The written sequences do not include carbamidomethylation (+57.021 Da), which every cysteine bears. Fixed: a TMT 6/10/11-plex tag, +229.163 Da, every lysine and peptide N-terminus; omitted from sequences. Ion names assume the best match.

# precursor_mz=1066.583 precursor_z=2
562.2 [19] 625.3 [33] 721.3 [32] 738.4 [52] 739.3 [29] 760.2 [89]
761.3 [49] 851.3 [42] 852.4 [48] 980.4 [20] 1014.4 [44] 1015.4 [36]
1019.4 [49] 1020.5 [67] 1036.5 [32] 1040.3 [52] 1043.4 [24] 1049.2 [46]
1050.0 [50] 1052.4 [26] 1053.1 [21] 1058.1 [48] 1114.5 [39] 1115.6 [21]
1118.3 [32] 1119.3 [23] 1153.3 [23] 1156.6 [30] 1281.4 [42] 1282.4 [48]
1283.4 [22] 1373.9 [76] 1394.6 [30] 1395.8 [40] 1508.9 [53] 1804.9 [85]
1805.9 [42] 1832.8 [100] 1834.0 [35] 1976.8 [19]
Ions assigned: {"760.2": "y7", "1019.4": "y10 +GSD", "1118.3": "y11 +V", "1281.4": "y12 +Y", "1394.6": "y13 +L", "625.3": "b4", "738.4": "b5 +L", "851.3": "b6 +L", "1014.4": "b7 +Y", "721.3": "b5-17", "739.3": "b5 13C", "761.3": "y7 13C", "1119.3": "y11 13C"}
Proposed peptides:
1) APNILLYVGSDSQEALGR, probability 90%
Calculated monoisotopic mass: 2131.1476 Da; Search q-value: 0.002; Protein: Biotin--protein ligase (HLCS, P50747); Residues: 161-178; Observed mass: 2131.151 Da; Order taken from the database: A1-I4, G9-D11, S12-R18

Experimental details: Origin (species): Homo sapiens. Experimental condition: material: cells (streptavidin-enriched proximity-labeled proteins); genotype: doxycycline-inducible AT1R-APEX overexpression; extract: biotin-streptavidin enrichment; method: TMT multiplexed labeling, Orbitrap. enzyme=trypsin. Fragmentation method: CID. The fragment scans are low resolution (about ±0.5 m/z).